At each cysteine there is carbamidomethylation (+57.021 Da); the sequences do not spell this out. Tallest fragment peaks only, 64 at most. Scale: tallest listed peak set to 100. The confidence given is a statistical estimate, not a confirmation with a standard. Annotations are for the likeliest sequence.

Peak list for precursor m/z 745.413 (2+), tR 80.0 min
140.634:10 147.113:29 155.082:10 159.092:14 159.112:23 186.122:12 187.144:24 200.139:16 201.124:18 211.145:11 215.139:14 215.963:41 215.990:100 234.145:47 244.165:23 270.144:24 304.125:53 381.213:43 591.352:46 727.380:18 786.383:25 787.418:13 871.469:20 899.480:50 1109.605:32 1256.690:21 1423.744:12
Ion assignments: y1 (147.113), y2 (234.145), y3 (381.213), y5 (591.352), b6 (786.383), b7 (899.480), b9 (1109.605), b10 (1256.690), int TV (201.124), int LP (211.145), imm(W) (159.092)
Likeliest peptide: RETVWNLPLFSK
Certainty: 90%
Elemental formula: C70H108N18O18 | Monoisotopic mass: 1488.8089 Da | Explained intensity: 45% | Cleavages seen: 5 of 11 | Measured neutral mass: 1488.811 Da | Residues whose order the peaks leave open: R1-N6, P8-L9

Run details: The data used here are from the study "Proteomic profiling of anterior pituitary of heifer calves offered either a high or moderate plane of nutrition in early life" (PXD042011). Species: Bos taurus. Experimental condition: material: anterior pituitary; time: 21 weeks of age. The peptides result from digestion with trypsin. Acquisition: HCD on Q Exactive HF.